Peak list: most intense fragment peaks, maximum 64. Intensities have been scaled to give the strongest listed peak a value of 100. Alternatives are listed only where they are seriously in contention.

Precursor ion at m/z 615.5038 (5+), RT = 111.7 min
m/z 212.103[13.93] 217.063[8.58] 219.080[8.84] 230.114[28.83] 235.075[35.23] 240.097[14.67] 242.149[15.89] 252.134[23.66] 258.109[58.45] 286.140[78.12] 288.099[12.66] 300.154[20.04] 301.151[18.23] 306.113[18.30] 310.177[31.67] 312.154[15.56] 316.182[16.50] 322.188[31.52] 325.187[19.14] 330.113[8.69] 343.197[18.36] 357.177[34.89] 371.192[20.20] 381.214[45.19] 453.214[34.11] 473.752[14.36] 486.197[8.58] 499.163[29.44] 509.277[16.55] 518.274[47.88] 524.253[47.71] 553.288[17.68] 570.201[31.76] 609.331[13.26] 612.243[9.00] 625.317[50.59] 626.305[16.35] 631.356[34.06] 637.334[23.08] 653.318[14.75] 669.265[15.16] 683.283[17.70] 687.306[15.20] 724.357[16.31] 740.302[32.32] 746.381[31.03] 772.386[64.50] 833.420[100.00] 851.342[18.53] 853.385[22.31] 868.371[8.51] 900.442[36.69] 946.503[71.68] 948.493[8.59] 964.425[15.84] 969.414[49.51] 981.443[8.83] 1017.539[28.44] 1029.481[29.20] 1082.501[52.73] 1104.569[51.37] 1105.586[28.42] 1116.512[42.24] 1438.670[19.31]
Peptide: VADALTQAVAHMDDLPTAM(+15.99)SALSDLHAYK selected as M+2
Certainty: fairly confident
Modified residues: oxidation on M19 | Molecular formula: C132H211N35O45S2 | Matched intensity: 51% | Cleavages seen: 13 of 28 | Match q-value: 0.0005 | Order not shown by the fragments: V1-D3, L5-D14, L15-A18, Y28-K29
Peak labels: int(AVA) at 242.15, int(ADA) at 258.11, b3+ at 286.14, int(AM(+15.99)S-H2O) at 288.10, int(DAL) at 300.15, int(TQA) at 301.15, int(AM(+15.99)S) at 306.11, y2+ at 310.18, y5++ at 316.18, int(LHA) at 322.19, int(LTQ-H2O) at 325.19, int(LTQ) at 343.20, b4+ at 357.18, int(ADAL) at 371.19, y3+ at 381.21, y8++ at 473.75, int(HMDD) at 499.16, y9++ at 509.28, y4+ at 518.27, y11++ at 626.31, y5+ at 631.36, b13-H2O++ at 653.32, y6+ at 746.38, y7+ at 833.42, y8+ at 946.50, y9+ at 1017.54, y10+ at 1104.57, b14+ at 1438.67

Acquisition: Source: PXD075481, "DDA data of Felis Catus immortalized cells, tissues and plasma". The sample comes from Felis catus. Experimental condition: material: brain tissue; health: healthy. Proteolysis: trypsin. Fragment spectra were generated by HCD and measured on Q Exactive HF.